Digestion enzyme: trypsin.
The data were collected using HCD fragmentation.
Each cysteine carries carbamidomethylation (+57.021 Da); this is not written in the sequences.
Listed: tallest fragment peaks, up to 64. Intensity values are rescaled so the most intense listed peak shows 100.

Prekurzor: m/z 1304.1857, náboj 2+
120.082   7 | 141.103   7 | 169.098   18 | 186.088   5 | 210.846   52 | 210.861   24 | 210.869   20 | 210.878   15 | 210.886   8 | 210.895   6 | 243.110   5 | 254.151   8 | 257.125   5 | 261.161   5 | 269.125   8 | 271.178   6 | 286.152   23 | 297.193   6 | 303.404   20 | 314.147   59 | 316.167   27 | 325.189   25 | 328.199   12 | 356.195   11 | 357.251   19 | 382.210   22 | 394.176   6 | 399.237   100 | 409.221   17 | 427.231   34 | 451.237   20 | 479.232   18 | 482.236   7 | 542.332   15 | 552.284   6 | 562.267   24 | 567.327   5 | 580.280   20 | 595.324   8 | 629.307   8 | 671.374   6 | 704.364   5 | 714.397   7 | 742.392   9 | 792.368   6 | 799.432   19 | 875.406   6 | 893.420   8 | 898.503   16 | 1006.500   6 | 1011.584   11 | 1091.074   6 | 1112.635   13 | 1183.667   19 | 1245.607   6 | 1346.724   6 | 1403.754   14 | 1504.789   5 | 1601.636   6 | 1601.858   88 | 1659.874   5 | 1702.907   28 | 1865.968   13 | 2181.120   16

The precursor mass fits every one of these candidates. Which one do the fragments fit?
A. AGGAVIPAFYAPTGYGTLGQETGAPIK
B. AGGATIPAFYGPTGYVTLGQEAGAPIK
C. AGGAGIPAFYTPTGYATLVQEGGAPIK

Choice C, AGGAGIPAFYTPTGYATLVQEGGAPIK.

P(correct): 0.99
Assignments:
m/z 357.251: y3
m/z 542.332: y6
m/z 671.374: y7
m/z 799.432: y8
m/z 898.503: y9
m/z 1011.584: y10
m/z 1112.635: y11
m/z 1183.667: y12
m/z 1346.724: y13
m/z 1403.754: y14
m/z 1504.789: y15
m/z 1601.858: y16
m/z 1702.907: y17
m/z 1865.968: y18
m/z 2181.120: y21
m/z 1091.074: y21^2+
m/z 186.088: b3
m/z 257.125: b4
m/z 314.147: b5
m/z 427.231: b6
m/z 595.324: b8
m/z 742.392: b9
m/z 1006.500: b11
m/z 409.221: b6-H2O
m/z 286.152: a5
m/z 399.237: a6
m/z 567.327: a8
m/z 714.397: a9
m/z 141.103: int. PA-CO
m/z 169.098: int. PA
m/z 243.110: int. GGAG
m/z 316.167: int. PAF
m/z 479.232: int. PAFY
m/z 580.280: int. PAFYT
m/z 120.082: F immonium